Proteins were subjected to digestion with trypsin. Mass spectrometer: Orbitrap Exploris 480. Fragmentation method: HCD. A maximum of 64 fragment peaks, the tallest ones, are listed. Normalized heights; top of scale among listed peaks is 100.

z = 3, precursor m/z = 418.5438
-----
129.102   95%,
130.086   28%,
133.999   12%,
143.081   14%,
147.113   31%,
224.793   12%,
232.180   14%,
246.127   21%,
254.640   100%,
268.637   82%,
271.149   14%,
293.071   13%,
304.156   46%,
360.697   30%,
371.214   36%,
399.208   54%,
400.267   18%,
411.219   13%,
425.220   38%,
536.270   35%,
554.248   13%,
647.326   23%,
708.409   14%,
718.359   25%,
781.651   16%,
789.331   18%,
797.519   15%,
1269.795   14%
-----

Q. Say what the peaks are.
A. 147.113 y_1 +K | 647.326 y_5 | 718.359 y_6 +A | 271.149 b_2 +RN | 399.208 b_3 +Q | 536.270 b_4 +H | 268.637 b_4^2+ | 304.156 b_5^2+ +A | 360.697 b_6^2+ +L | 425.220 b_7^2+ +E | 129.102 y_1-H2O | 130.086 y_1-NH3 | 371.214 a_3

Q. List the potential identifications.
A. RNQHALEEEK (confidence 0.99)